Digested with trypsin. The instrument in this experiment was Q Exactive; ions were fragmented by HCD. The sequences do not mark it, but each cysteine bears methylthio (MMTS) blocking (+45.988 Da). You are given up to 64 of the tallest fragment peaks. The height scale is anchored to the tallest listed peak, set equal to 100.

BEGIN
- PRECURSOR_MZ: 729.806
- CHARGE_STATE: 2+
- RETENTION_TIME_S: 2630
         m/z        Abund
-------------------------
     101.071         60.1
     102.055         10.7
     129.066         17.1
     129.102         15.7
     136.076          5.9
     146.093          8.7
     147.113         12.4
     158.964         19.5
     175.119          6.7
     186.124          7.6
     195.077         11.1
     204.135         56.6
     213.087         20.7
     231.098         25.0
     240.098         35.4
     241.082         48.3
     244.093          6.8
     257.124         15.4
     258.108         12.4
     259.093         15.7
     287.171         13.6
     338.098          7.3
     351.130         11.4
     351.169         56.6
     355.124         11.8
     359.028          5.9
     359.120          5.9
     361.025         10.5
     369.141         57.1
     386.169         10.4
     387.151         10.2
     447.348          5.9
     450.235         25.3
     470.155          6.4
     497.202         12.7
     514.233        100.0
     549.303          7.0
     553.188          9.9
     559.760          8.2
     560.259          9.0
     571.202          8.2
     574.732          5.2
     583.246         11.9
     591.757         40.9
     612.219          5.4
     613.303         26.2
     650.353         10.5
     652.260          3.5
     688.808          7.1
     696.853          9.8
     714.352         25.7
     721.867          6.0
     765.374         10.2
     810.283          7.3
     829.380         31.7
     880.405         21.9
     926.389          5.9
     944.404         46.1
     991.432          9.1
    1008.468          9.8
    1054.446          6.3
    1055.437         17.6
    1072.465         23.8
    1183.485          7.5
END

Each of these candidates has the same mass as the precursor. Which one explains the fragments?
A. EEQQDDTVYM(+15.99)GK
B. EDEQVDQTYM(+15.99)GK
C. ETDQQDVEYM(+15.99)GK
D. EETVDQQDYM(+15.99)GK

The answer is EEQQDDTVYM(+15.99)GK, option A.

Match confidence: high, 99%
Peak assignments: y1 at 147.113; y2 at 204.135; y3 at 351.169; y4 at 514.233; y5 at 613.303; y6 at 714.352; y7 at 829.380; y8 at 944.404; y9 at 1072.465; b2 at 259.093; b3 at 387.151; y1-H2O at 129.102; y2-H2O at 186.124; y3-CH4SO at 287.171; y4-CH4SO at 450.235; y5-CH4SO at 549.303; y6-CH4SO at 650.353; y7-CH4SO at 765.374; y8-CH4SO at 880.405; y8-H2O at 926.389; y9-CH4SO at 1008.468; y9-H2O at 1054.446; y9-NH3 at 1055.437; y10-NH3 at 1183.485; y10-H2O++ at 591.757; b2-H2O at 241.082; b3-H2O at 369.141; b4-H2O at 497.202; b5-H2O at 612.219; a1 at 102.055; a2 at 231.098; internal EQ-H2O at 240.098; internal QD at 244.093; internal QQ at 257.124; internal EQ at 258.108; internal QDD at 359.120; internal EQQ at 386.169; imm. Q at 101.071; imm. Y at 136.076